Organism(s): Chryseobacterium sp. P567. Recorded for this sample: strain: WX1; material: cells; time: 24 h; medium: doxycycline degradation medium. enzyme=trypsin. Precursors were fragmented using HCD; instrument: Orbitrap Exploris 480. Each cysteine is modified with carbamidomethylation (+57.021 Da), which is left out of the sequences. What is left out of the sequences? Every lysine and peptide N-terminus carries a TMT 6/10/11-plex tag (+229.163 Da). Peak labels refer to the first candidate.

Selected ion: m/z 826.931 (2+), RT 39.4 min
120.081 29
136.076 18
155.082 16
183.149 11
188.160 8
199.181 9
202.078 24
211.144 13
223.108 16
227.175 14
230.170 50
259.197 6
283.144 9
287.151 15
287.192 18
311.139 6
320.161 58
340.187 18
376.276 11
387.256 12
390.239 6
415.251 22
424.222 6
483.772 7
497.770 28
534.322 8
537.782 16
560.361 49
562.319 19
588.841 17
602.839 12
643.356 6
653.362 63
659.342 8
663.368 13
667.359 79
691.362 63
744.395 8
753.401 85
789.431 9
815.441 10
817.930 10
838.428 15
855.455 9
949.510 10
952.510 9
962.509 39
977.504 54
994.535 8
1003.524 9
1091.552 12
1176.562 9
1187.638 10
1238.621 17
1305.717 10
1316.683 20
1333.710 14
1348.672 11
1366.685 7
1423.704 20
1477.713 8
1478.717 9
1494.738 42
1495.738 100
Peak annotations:
223.108,y2
320.161,y3
659.342,y6
815.441,y7
962.509,y8
1091.552,y9
1238.621,y10
1366.685,y11
287.192,b1
415.251,b2
562.319,b3
691.362,b4
838.428,b5
994.535,b6
497.770,b6++
602.839,b8++
1333.710,b9
667.359,b9++
744.395,b11++
1348.672,y11-H2O
977.504,b6-NH3
537.782,b7-NH3++
1187.638,b8-NH3
1316.683,b9-NH3
259.197,a1
387.256,a2
534.322,a3
663.368,a4
1305.717,a9
817.930,parent-H2O++
155.082,int PG
183.149,int PL-CO
211.144,int PL
340.187,int PLE
120.081,Imm-F
230.170,cleaved tag
Peptide candidates:
1) GQFEFRPLEPGF [99%]
Theoretical neutral mass: 1651.8561 Da
Share of listed intensity explained: 56%
Bonds covered: 10 of 11
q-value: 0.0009
Measured neutral mass: 1651.847 Da
Termini: one end was not made by the enzyme
Stretches of unproven order: P7-L8